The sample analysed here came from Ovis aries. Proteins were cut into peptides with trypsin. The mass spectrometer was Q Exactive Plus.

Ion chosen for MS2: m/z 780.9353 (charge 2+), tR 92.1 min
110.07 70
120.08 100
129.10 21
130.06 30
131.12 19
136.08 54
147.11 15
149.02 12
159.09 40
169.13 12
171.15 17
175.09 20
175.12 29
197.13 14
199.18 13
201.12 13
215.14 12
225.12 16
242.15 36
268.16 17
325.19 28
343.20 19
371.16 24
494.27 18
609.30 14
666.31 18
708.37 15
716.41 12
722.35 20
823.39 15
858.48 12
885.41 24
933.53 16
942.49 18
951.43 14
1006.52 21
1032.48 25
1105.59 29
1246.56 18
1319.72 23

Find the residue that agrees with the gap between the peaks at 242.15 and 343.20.
The residue mass of threonine (T) is 101.05, which matches the gap of 101.05.

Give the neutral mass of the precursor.
Mass (neutral) 1559.856 Da, computed as (m/z − 1.00728) × 2.

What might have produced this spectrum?
#1 LQTIVNLLNEEFK (99%)

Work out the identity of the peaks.
120.08,imm F
129.10,y1-H2O
147.11,y1
225.12,b2-NH3
242.15,b2
325.19,b3-H2O
343.20,b3
666.31,y5
1006.52,y8
1105.59,y9
1319.72,y11

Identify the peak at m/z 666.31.
m/z 666.31 is due to y5, that is, the last 5 residues (NEEFK), charge 1+.